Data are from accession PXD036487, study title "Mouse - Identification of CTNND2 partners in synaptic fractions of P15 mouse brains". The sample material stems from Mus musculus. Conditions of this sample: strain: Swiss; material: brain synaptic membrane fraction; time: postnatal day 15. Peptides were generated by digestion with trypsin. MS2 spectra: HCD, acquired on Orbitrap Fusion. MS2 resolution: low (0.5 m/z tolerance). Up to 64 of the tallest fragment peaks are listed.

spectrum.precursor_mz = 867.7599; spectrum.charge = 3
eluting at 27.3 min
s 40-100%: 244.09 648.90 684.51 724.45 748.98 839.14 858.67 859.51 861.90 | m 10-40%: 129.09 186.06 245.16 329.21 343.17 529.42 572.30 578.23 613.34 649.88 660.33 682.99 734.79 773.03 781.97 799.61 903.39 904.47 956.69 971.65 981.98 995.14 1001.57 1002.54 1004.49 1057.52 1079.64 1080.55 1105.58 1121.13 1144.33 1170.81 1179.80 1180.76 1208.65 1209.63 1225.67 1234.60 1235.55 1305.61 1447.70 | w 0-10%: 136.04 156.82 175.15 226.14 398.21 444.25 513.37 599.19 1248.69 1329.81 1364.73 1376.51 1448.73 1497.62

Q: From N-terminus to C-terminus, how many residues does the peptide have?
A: Residue count: 25.

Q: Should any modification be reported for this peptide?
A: Nope.

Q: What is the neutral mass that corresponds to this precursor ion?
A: The neutral mass is 2600.258 Da, from (m/z − 1.00728) × 3.

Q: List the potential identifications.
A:
1. GKEEAVDRTAPAAAETTNESETVPK [99%]

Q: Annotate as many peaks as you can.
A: 861.90 precursor-H2O^3+; 244.09 y2; 724.45 y14^2+; 748.98 b15^2+; 648.90 b13^2+; 858.67 y17^2+; 684.51 b14^2+; 186.06 b2; 1179.80 b23^2+; 1170.81 b23-H2O^2+; 799.61 b16^2+; 1057.52 b10; 1105.58 y10; 129.09 y1-H2O; 773.03 y15^2+; 1208.65 y23^2+; 1004.49 y9; 1234.60 y11; 1144.33 y22^2+; 529.42 b10^2+; 613.34 b12^2+; 1121.13 b22-H2O^2+; 903.39 y8; 1079.64 y21^2+ or b21^2+; 343.17 y3; 660.33 y6; 904.47 y8 M+1; 1305.61 y12; 971.65 b19^2+; 1235.55 y11 M+1; 1225.67 b12; 1447.70 y14; 444.25 y4 or b4; 1448.73 y14 M+1; 226.14 y2-H2O; 1376.51 y13

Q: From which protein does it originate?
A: Centriolar coiled-coil protein of 110 kDa (Ccp110, Q7TSH4), residues 401 to 425.